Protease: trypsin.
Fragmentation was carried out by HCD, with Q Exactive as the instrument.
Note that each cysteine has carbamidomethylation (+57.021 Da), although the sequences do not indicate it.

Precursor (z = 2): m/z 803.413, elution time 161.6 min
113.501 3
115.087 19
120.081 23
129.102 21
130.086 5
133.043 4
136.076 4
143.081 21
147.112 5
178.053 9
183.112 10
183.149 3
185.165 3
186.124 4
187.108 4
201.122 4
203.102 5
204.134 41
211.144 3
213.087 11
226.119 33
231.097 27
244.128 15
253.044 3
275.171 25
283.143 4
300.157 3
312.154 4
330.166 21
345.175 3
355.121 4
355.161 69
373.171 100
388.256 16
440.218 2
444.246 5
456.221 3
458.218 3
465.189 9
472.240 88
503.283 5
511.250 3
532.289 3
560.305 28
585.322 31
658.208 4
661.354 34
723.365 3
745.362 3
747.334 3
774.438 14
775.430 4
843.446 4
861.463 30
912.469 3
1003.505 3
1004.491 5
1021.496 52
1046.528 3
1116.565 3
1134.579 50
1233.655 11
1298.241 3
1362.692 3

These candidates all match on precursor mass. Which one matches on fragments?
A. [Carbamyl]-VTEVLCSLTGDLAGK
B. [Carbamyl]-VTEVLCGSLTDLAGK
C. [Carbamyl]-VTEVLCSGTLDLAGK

[Carbamyl]-VTEVLCSLTGDLAGK, candidate A. Match counts for b and y ions: 21 for A, 17 for B and 18 for C.

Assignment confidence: 90%
Peak labels: 373.171 [b3] | 472.240 [b4] | 355.161 [b3-H2O] | 1021.496 [y10] | 1134.579 [y11] | 204.134 [y2] | 661.354 [y7] | 226.119 [b2-H2O] | 585.322 [b5] | 861.463 [y9] | 560.305 [y6] | 231.097 [int TE] | 275.171 [y3] | 330.166 [int TEV] | 129.102 [y1-H2O] | 143.081 [b1] | 115.087 [a1] | 388.256 [y4] | 244.128 [b2] | 774.438 [y8] | 1233.655 [y12] | 213.087 [int TE-H2O] | 183.112 [int SL-H2O] | 147.112 [y1] | 503.283 [y5] | 130.086 [y1-NH3] | 444.246 [a4] | 203.102 [int TE-CO] | 186.124 [y2-H2O] | 201.122 [int SL] | 843.446 [y9-H2O] | 133.043 [imm. C(cam)] | 187.108 [y2-NH3] | 312.154 [int TEV-H2O] | 1003.505 [y10-H2O] | 511.250 [y10^2] | 1046.528 [b9] | 1116.565 [y11-H2O] | 723.365 [y14-H2O^2] | 345.175 [a3] | 1362.692 [y13] | 745.362 [b6] | 300.157 [int DLA]